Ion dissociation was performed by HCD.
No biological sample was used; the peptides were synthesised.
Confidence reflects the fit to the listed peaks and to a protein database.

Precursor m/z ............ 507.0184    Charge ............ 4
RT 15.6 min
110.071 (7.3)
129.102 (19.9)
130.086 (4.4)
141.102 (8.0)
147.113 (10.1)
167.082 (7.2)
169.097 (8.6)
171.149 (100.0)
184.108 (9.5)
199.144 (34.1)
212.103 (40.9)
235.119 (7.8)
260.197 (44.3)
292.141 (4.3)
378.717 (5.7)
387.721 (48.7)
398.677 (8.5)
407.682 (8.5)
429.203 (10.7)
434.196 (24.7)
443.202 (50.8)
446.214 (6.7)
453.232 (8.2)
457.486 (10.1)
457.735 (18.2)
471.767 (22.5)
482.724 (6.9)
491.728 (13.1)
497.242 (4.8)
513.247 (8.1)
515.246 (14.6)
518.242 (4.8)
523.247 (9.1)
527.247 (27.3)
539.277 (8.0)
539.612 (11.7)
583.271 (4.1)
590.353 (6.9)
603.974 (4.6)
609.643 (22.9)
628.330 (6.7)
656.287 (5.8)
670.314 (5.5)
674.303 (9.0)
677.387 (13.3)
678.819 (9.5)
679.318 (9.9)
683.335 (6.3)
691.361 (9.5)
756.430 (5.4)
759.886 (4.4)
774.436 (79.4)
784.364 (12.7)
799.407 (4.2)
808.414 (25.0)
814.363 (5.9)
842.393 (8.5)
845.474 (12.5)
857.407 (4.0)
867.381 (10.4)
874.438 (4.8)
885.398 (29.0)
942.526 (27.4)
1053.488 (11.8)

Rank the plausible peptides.
VVPNPHHSGSAPAPSSKDLK
How sure: 99%

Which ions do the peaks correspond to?
110.071,Imm-H
129.102,y1-H2O
130.086,y1-NH3
141.102,internal-AP-CO
147.113,y1
169.097,internal-AP
171.149,a2
184.108,internal-PN-CO
199.144,b2
212.103,internal-PN
235.119,internal-PH
260.197,y2
378.717,y7-H2O++
387.721,y7++
446.214,internal-PNPH
457.486,y18++++
457.735,y18++++ iso1
471.767,y9++
515.246,internal-PSSKD
539.277,y16+++
539.612,y16+++ iso1
583.271,internal-PNPHH
590.353,y5
609.643,y18+++
628.330,internal-PSSKDL
677.387,y6
691.361,y14++
756.430,y7-H2O
759.886,y15++
774.436,y7
799.407,y16-H2O++
808.414,y16++
845.474,y8
874.438,b18-H2O++
942.526,y9